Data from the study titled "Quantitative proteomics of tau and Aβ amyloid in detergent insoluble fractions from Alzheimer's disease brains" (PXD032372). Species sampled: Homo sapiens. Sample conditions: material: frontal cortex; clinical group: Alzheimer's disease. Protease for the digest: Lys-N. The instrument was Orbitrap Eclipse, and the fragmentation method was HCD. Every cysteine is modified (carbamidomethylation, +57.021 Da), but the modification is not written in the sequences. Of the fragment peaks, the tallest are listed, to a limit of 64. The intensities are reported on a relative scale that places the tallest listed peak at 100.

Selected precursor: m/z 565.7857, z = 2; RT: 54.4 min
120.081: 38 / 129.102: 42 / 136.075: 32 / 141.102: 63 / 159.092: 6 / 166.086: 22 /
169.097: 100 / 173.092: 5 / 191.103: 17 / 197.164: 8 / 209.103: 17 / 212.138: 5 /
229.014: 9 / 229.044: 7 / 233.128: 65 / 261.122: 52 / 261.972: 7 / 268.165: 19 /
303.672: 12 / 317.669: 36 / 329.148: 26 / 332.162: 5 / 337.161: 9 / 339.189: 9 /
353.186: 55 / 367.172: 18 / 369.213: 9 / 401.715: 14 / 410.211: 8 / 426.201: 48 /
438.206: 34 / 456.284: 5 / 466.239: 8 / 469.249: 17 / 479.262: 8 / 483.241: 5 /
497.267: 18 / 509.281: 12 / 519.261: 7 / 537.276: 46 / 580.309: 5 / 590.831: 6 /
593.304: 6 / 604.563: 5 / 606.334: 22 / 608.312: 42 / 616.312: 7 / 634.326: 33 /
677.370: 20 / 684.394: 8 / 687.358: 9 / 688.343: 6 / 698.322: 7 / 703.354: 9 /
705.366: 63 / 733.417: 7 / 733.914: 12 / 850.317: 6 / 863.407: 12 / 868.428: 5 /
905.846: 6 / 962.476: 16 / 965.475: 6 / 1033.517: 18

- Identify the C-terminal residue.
  F, phenylalanine.

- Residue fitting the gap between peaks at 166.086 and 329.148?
  Taking the difference yields 163.062, in agreement with tyrosine (Y), residue mass 163.063.

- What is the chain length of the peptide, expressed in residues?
  The peptide is 10 residues long.

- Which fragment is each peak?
  Imm-F (120.081); Imm-Y (136.075); a2 (141.102); y1 (166.086); b2 (169.097); HA internal (209.103); PY-CO internal (233.128); PY internal (261.122); b3 (268.165); b6(2+) (317.669); y2 (329.148); APY internal (332.162); QHA internal (337.161); b7(2+) (353.186); TQH internal (367.172); b4 (369.213); b8(2+) (401.715); y3 (426.201); TQHA internal (438.206); VTQH internal (466.239); b5-H2O (479.262); b9(2+) (483.241); b5 (497.267); a6 (606.334); b6-H2O (616.312); b6 (634.326); a7 (677.370); b7-H2O (687.358); b7-NH3 (688.343); b7 (705.366); y7 (863.407); y8 (962.476); b9 (965.475); y9 (1033.517)

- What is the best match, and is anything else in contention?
  1) PAVTQHAPYF - 99%

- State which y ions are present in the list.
  y1, y2, y3, y7, y8 and y9.